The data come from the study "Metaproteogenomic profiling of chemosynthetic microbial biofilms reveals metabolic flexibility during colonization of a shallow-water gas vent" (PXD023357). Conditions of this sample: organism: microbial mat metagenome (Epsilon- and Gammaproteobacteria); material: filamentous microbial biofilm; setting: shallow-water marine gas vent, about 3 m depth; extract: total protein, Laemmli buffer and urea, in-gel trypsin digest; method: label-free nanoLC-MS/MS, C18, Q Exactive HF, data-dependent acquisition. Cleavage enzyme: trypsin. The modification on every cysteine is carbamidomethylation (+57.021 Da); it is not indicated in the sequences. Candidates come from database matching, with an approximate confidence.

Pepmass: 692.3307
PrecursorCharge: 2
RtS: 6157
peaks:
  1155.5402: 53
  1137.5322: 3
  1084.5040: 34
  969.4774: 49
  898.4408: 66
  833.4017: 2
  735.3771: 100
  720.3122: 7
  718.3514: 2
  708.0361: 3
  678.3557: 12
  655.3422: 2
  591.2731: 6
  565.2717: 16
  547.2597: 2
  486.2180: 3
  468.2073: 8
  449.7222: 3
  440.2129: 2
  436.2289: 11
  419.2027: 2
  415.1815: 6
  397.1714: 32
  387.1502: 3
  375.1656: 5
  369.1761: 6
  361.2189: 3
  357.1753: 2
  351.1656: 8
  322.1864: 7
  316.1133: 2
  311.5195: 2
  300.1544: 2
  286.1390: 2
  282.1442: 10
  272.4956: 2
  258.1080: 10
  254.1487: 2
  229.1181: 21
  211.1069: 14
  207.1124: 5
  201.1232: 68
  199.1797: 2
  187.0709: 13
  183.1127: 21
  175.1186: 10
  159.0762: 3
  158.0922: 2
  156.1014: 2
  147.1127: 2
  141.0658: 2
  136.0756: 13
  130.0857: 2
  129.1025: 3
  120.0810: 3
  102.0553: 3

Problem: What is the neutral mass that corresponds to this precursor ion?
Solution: 1382.647 Da, which is the difference m/z − 1.00728 multiplied by 2.

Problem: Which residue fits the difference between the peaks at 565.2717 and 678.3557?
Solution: Gap 113.0840: leucine or isoleucine (L/I), residue mass 113.0841.

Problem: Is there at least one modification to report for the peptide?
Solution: None.

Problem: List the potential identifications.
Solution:
- EVADAYGLENFR | confident

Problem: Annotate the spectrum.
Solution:
- 102.0553: a1
- 120.0810: immonium F
- 136.0756: immonium Y
- 158.0922: y1-NH3
- 159.0762: internal AD-CO
- 175.1186: y1
- 187.0709: internal AD
- 201.1232: a2
- 211.1069: b2-H2O
- 229.1181: b2
- 258.1080: internal ADA
- 282.1442: b3-H2O
- 286.1390: internal VAD
- 300.1544: b3
- 322.1864: y2
- 357.1753: internal LEN
- 397.1714: b4-H2O
- 415.1815: b4
- 419.2027: y3-NH3
- 436.2289: y3
- 449.7222: y7^2
- 468.2073: b5-H2O
- 486.2180: b5
- 547.2597: y4-H2O
- 565.2717: y4
- 678.3557: y5
- 718.3514: y6-NH3
- 735.3771: y6
- 898.4408: y7
- 969.4774: y8
- 1084.5040: y9
- 1137.5322: y10-H2O
- 1155.5402: y10

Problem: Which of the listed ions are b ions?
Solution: b2, b3, b4 and b5.

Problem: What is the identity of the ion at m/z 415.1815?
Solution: The ion b4 accounts for m/z 415.1815: the first 4 residues (EVAD), charge 1+.

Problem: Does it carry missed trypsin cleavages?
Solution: No site was missed.

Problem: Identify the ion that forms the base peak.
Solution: You are looking at y6 at m/z 735.3771, which corresponds to the last 6 residues (GLENFR), charge 1+.